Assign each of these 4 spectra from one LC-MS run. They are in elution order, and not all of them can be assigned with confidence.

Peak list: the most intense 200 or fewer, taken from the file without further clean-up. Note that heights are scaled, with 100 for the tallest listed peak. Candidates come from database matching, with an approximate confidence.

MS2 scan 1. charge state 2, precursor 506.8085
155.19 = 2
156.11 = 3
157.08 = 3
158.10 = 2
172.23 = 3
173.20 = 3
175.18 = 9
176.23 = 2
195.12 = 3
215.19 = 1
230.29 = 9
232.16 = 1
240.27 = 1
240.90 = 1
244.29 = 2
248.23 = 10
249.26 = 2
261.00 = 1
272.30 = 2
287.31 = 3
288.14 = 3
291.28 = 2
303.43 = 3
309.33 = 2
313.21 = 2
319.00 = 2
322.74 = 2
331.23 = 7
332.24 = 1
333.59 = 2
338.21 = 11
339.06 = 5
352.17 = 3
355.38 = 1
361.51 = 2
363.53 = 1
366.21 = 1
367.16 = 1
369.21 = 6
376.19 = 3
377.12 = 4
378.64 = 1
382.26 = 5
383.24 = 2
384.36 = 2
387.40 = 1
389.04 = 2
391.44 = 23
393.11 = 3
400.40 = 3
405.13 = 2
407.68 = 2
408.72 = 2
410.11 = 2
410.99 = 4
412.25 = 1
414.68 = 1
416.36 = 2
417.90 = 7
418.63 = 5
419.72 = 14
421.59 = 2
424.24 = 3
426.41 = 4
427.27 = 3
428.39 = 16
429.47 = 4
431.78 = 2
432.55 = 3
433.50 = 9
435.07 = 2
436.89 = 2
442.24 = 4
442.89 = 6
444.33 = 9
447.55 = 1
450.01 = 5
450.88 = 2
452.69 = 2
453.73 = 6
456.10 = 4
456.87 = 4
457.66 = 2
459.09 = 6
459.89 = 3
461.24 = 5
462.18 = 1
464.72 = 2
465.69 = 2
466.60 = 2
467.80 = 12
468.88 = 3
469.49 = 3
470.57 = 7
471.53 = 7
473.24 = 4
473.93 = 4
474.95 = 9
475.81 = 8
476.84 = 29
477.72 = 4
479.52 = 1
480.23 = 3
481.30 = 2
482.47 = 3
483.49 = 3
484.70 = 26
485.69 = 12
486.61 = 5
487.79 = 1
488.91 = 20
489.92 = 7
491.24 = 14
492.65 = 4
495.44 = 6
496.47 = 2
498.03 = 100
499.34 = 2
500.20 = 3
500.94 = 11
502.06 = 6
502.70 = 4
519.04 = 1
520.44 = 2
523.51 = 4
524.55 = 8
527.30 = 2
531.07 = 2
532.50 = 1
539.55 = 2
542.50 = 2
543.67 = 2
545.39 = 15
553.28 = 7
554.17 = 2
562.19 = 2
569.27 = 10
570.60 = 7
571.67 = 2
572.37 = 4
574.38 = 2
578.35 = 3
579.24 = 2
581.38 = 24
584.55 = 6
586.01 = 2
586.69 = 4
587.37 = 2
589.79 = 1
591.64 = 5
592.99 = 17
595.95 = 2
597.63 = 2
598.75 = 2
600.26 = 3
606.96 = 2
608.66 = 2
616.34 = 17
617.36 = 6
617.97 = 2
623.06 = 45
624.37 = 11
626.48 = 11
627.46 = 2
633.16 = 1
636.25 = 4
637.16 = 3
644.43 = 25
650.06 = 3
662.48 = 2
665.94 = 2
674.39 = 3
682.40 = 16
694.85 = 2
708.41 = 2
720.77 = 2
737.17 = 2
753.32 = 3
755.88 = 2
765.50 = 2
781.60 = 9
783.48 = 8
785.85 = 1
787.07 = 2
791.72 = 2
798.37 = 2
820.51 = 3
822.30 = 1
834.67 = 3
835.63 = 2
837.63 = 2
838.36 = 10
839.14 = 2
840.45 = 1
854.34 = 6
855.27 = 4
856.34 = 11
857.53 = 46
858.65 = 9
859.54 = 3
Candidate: (tmt)-TLTVHGR (confidence 75%) / anything else (confidence 25%)
Fragment annotation: 175.18 y1, 331.23 b1, 352.17 y3-NH3, 369.21 y3, 444.33 b2, 498.03 p-H2O++, 545.39 b3, 569.27 y5, 626.48 b4-H2O, 627.46 b4-H2O M+1, 644.43 b4, 682.40 y6, 781.60 b5, 820.51 b6-H2O, 838.36 b6

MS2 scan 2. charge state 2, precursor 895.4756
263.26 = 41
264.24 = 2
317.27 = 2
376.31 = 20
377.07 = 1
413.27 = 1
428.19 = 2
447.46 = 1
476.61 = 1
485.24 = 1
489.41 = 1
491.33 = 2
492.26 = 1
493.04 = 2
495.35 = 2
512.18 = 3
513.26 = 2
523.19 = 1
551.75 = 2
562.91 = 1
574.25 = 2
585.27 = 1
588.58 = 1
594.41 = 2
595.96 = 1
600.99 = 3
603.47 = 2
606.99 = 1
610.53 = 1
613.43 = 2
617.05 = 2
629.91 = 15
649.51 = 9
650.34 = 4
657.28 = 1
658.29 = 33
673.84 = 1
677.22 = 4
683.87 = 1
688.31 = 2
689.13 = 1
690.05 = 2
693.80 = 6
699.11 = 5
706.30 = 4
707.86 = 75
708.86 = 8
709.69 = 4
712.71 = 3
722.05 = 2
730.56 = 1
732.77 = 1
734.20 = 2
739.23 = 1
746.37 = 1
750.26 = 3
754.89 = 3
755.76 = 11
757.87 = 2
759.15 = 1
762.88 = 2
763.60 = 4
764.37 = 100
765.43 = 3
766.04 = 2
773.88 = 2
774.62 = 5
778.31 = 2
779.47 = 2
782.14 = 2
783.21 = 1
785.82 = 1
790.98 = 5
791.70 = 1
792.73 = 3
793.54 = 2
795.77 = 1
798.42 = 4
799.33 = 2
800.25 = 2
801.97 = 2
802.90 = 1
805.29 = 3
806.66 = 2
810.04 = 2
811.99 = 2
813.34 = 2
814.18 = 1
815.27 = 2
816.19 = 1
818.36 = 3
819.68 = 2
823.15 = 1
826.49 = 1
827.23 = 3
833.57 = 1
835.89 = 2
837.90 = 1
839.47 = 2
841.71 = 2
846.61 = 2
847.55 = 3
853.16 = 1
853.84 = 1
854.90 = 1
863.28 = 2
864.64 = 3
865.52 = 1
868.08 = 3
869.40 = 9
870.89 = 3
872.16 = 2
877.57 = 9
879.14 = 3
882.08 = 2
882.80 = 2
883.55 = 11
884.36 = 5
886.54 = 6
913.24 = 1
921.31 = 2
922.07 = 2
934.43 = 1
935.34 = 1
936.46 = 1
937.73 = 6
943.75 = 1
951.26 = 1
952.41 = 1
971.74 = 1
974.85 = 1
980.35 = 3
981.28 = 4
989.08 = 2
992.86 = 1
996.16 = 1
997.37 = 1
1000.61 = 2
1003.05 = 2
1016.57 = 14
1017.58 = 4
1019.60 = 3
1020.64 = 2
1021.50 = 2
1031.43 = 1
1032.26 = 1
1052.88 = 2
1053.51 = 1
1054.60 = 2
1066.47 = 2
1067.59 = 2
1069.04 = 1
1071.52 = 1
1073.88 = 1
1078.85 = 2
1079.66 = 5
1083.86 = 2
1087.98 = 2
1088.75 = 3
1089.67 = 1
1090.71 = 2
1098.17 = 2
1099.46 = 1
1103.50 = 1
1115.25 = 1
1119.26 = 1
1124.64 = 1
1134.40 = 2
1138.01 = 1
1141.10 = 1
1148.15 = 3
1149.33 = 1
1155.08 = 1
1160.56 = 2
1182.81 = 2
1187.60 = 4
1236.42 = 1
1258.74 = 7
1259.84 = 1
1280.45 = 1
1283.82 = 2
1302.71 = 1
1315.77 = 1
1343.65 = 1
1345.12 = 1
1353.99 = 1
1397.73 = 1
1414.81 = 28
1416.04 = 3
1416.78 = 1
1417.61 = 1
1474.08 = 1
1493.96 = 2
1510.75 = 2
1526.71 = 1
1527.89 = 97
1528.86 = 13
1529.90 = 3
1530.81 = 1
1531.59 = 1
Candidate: unidentified

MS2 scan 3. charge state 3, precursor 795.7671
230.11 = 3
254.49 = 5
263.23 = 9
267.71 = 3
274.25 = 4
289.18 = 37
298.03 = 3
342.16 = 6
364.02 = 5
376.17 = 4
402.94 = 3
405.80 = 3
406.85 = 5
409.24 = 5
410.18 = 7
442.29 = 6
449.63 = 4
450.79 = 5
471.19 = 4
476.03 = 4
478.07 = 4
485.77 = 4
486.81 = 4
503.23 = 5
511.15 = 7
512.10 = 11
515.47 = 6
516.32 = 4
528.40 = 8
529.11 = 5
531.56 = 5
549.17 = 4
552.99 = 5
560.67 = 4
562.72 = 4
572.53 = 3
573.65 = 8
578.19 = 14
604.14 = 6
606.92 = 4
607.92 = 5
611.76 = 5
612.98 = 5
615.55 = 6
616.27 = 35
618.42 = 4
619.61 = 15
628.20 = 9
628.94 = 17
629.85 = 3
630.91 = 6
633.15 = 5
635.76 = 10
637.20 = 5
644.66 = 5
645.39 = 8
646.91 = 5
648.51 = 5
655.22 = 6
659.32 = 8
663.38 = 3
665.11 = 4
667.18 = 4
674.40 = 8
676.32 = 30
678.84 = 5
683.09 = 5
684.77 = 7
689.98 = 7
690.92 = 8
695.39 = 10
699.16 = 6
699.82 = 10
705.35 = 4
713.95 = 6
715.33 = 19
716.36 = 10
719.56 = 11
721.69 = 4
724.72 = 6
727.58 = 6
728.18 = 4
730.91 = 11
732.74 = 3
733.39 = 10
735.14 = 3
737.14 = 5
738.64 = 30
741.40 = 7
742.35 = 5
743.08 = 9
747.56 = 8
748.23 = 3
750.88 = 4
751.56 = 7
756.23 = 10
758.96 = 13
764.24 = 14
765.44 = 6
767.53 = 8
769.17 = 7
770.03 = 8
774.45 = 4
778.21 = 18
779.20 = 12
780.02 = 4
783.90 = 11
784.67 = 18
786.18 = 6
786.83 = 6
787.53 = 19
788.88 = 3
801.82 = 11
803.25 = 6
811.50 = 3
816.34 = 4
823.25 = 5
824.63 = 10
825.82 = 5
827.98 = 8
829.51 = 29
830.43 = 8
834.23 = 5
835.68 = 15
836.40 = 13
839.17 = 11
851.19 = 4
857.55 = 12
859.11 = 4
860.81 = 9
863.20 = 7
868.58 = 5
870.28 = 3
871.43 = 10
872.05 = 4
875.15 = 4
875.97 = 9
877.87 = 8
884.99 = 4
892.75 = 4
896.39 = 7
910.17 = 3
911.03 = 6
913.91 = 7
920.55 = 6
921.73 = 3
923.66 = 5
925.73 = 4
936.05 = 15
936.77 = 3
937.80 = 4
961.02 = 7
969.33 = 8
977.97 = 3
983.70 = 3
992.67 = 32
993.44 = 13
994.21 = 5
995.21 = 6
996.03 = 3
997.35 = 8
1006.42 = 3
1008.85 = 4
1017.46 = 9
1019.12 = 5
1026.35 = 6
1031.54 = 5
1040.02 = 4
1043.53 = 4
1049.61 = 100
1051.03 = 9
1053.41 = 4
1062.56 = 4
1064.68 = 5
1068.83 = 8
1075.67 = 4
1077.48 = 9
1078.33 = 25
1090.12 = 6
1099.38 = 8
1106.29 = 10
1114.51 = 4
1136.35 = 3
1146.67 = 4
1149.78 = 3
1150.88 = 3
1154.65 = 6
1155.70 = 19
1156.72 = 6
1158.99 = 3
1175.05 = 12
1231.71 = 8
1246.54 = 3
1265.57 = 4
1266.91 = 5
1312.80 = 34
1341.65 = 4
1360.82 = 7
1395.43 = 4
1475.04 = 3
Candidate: (tmt)-MGLQVAPVETLC(cam)AAAELLGGR (confidence 90%)
Modified residues: a TMT 6/10/11-plex tag on the N-terminus and carbamidomethylation on C12 | Calculated monoisotopic mass: 2384.2759 Da | Mass error: +1.5 ppm | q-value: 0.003 | Source protein: 3'-5' exonuclease domain-containing protein (PAPYR_2681, A0ABQ8UNW7) | Protein's organism: Paratrimastix pyriformis
Fragment annotation: 289.18 y3, 616.27 y12++, 619.61 b10-H2O++, 659.32 b4, 676.32 b11-H2O++, 715.33 y7, 716.36 y7 M+1, 829.51 b6, 830.43 b6 M+1, 836.40 b14++, 857.55 y9, 871.43 b15++, 936.05 b16++, 992.67 b17++, 1017.46 y10, 1068.83 b19-H2O++, 1077.48 b19++, 1106.29 b20++, 1154.65 b9, 1231.71 y12

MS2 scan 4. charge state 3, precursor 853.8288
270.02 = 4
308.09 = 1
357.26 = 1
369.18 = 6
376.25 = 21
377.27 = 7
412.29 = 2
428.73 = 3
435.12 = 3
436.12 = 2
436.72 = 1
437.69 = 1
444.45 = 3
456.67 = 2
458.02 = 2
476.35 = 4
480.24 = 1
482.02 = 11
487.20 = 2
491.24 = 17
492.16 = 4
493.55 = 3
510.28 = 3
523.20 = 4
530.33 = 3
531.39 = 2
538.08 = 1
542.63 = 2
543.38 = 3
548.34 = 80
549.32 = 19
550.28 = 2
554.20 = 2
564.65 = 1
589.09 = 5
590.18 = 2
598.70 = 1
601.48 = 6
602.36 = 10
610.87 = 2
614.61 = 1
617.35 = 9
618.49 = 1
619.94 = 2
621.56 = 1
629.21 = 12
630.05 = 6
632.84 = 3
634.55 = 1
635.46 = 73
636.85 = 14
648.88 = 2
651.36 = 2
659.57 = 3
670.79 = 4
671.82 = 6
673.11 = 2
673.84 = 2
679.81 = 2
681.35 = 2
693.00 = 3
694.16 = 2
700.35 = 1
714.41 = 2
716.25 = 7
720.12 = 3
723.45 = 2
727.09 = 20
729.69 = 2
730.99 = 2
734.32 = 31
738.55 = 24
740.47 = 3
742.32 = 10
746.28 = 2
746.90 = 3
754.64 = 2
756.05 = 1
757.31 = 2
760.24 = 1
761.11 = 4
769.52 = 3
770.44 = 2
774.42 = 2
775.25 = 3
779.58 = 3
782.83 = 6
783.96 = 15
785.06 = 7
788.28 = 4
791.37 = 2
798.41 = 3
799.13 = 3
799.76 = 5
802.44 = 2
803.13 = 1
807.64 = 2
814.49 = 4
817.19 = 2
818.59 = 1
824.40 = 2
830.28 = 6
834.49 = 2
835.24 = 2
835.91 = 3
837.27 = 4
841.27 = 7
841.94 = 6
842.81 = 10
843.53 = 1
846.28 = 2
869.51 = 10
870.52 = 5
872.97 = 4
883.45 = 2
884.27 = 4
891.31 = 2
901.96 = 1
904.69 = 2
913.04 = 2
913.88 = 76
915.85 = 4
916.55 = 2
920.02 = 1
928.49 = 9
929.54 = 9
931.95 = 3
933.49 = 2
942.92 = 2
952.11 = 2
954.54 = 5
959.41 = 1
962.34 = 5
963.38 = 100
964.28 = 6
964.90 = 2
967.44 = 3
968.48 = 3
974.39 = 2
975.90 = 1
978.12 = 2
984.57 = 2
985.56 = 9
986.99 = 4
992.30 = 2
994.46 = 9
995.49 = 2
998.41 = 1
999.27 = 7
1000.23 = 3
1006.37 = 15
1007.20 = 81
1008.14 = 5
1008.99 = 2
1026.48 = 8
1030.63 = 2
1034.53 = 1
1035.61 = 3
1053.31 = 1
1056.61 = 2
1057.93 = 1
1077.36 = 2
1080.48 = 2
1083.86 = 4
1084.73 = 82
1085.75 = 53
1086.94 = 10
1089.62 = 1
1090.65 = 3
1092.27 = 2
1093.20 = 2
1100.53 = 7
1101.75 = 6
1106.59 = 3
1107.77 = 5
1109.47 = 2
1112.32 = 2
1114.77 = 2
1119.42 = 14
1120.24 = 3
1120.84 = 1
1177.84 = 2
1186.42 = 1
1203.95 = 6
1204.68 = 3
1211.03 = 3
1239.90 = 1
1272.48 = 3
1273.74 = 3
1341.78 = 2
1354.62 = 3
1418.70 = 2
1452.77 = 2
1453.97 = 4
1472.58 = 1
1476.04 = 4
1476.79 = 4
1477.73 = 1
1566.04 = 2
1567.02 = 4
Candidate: (tmt)-TILAEDLVPGDVIFLVSGDK(tmt) (confidence 99%)
Modified residues: a TMT 6/10/11-plex tag on the N-terminus and a TMT 6/10/11-plex tag on K20 | Calculated monoisotopic mass: 2558.4613 Da | Mass error: +1.3 ppm | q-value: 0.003 | Source protein: Ion-transporting P-type ATPase (PAPYR_1579, A0ABQ8USS9) | Protein's organism: Paratrimastix pyriformis
Fragment annotation: 376.25 y1, 377.27 y1 M+1, 491.24 y2, 492.16 y2 M+1, 530.33 y3-H2O, 548.34 y3, 549.32 y3 M+1, 617.35 y4-H2O, 618.49 y4-H2O M+1, 635.46 y4, 727.09 b12++, 734.32 y5, 738.55 y12++, 913.88 b15++, 963.38 b16++, 985.56 b7, 994.46 y7, 995.49 y7 M+1, 1006.37 b17++, 1084.73 b8, 1085.75 b8 M+1, 1090.65 y8-NH3, 1452.77 b12

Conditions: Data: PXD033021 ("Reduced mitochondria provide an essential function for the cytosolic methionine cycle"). Sampled organism(s): Paratrimastix pyriformis. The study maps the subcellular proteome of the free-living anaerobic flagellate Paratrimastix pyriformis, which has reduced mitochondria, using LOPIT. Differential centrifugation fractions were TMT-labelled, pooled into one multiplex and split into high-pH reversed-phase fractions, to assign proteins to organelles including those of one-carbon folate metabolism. Sample details: material: cells; tmt channels: differential centrifugation subcellular fractions (LOPIT). Cleaved with trypsin. Instrument: Orbitrap Fusion; fragmentation: CID. Fragment masses are of low resolution, good to about 0.5 m/z.